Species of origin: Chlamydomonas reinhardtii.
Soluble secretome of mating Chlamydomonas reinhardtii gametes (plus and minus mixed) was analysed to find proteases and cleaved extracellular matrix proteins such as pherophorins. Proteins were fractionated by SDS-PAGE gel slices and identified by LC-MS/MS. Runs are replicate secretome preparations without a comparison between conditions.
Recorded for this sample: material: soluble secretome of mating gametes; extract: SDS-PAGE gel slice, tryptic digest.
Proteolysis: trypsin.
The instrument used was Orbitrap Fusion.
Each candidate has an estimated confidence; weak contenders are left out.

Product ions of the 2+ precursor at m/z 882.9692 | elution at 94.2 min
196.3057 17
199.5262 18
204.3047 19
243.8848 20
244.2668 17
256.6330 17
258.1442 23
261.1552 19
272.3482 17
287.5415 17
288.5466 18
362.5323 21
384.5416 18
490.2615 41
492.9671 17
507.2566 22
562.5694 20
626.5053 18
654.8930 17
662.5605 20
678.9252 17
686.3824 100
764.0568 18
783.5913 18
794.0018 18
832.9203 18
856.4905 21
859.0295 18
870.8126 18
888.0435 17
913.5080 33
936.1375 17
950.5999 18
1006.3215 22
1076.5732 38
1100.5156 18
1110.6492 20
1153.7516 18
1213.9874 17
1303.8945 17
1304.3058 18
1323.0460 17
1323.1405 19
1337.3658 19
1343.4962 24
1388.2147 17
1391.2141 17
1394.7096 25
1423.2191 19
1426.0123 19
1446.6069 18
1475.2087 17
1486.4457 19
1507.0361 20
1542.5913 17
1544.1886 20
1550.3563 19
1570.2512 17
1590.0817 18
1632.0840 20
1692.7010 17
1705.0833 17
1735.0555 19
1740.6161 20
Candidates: {"GVTIGNFYGGIPVTQNK": "high"}
Modified residues: none
Precursor mass error: +1.8 ppm
Intensity explained: 22%
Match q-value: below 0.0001
Measured neutral mass: 1763.924 Da
Order not shown by the fragments: G1-T3, G5-F7, G10-I11, P12-V13, T14-Q15, N16-K17
What each peak is:
261.16  y2
490.26  y4
686.38  y6
856.49  y8
913.51  y9
1076.57  y10
1394.71  y13
258.14  b3